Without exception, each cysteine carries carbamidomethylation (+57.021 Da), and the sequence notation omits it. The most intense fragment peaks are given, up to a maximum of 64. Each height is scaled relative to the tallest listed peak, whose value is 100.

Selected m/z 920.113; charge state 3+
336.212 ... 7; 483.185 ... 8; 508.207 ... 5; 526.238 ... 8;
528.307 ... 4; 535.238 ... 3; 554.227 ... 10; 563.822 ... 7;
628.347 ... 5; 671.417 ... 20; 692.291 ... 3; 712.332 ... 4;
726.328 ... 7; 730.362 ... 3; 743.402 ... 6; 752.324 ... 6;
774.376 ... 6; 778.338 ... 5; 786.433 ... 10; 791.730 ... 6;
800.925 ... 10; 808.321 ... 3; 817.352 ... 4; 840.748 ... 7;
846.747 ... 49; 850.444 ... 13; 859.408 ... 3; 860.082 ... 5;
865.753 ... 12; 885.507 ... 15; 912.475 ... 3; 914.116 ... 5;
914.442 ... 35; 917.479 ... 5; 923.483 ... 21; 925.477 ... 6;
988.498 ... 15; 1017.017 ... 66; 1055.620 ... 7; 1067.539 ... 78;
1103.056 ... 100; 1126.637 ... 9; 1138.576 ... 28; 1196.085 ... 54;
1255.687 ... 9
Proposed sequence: YGFN[+0.9840]AATGEFVDMVEAGIVDPAKVTR
Confidence in the match: probable
Modifications: deamidation on N4
Theoretical neutral mass: 2757.3320 Da
Residues whose order the peaks leave open: E9-F10, M13-V14, G17-I18, P21-R26
Peak assignments:
y(6)^2	336.21
b(4)	483.19
y(10)^2	528.31
b(5)	554.23
y(11)^2	563.82
y(12)^2	628.35
y(6)	671.42
y(14)^2	743.40
y(7)	786.43
y(15)^2	800.93
y(24)^3	846.75
y(16)^2	850.44
y(25)^3	865.75
y(8)	885.51
p-H2O^3	914.12
p-NH3^3	914.44
y(18)^2	988.50
y(19)^2	1017.02
y(10)	1055.62
y(20)^2	1067.54
y(21)^2	1103.06
y(11)	1126.64
y(22)^2	1138.58
y(23)^2	1196.09
y(12)	1255.69

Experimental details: The proteins underwent trypsin digestion.